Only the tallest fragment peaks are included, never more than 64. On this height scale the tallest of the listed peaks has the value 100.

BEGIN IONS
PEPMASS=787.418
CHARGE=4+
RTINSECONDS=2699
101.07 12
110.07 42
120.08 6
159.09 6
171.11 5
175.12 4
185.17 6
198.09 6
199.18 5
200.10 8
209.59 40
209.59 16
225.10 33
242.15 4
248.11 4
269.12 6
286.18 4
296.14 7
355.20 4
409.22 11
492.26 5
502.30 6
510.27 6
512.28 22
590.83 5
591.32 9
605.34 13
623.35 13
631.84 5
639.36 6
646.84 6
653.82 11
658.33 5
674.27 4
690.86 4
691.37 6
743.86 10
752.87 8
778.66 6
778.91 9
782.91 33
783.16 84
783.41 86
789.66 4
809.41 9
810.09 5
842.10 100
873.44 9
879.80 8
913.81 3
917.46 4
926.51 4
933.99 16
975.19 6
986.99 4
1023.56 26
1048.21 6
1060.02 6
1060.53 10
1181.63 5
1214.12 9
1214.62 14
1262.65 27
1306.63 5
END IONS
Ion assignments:
- y1 +R, 175.12
- y10^2, 590.83
- y16^2, 933.99
- y22^2, 1214.12
- y23^2 +P, 1262.65
- y23^3, 842.10
- y24^3 +I, 879.80
- b2 +HS, 225.10
- b3 +A, 296.14
- b4 +L, 409.22
- b5 +T, 510.27
- b6 +I, 623.35
- b5-18, 492.26
- b6-18, 605.34
- b13-18^2, 631.84
- b24-17^2, 1214.62
- p-18^4, 782.91
- p-17^4, 783.16
- int. GL, 171.11
- int. ALT, 286.18
- imm H, 110.07
- imm F, 120.08
- p-17^4 isotope, 783.41
Top hit: HSALTIPPTAGPHPFASFHPGLNPLERER (0.90)
PTMs: none
Calculated monoisotopic mass: 3145.6210 Da
Matched intensity: 61%
Protein match: Arginine-glutamic acid dipeptide repeats protein (RERE, Q9P2R6)
Protein positions: 1350-1378
Measured neutral mass: 3145.643 Da

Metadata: Material from Homo sapiens was analysed. Sample details: strain: U2OS; material: cells; extract: SUMO-modified peptides enriched; method: Q Exactive HF, fractionated; fraction: fraction 6. Peptides were generated by digestion with trypsin. Precursors were fragmented using HCD.